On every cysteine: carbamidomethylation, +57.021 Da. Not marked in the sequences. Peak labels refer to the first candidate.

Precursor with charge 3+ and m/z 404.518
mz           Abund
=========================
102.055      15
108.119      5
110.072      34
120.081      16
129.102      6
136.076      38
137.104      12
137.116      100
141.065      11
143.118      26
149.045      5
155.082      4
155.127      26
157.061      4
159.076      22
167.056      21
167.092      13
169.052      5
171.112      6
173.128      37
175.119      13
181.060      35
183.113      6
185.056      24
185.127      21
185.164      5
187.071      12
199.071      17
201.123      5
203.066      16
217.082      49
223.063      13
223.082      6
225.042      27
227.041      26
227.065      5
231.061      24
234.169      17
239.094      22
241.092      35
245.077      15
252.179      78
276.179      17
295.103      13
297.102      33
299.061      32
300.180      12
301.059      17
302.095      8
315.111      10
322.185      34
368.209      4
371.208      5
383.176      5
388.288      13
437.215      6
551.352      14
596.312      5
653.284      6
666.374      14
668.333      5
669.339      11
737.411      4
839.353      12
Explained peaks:
- y1, 155.13
- y2, 252.18
- y3, 388.29
- y4, 551.35
- y4++, 276.18
- y5, 666.37
- y6, 737.41
- b2, 245.08
- y1-H2O, 137.12
- y2-H2O, 234.17
- b2-H2O, 227.07
- a2, 217.08
- internal DDA, 302.10
- immonium E, 102.06
- immonium Y, 136.08
Best hit: DEDDADYK[Label:13C(6)15N(2)]PK[Label:13C(6)15N(2)]
Estimated probability: 0.99
PTMs: a heavy SILAC label on K8 and a heavy SILAC label on K10
Chemical formula: C38[13C]12H74N8[15N]4O22
Calculated mass: 1210.5325 Da
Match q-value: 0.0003
Protein's organism: Homo sapiens

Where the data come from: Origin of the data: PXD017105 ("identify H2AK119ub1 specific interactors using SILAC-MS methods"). The material is from Homo sapiens. The sample: strain: HEK293T; material: nuclear extract pull-down; extract: mononucleosome pull-down, in-gel digest; bait: H2AK119ub1 mononucleosome and unmodified H2A mononucleosome mixed. The digest was prepared with trypsin. Note that the data were acquired on Q Exactive with HCD fragmentation.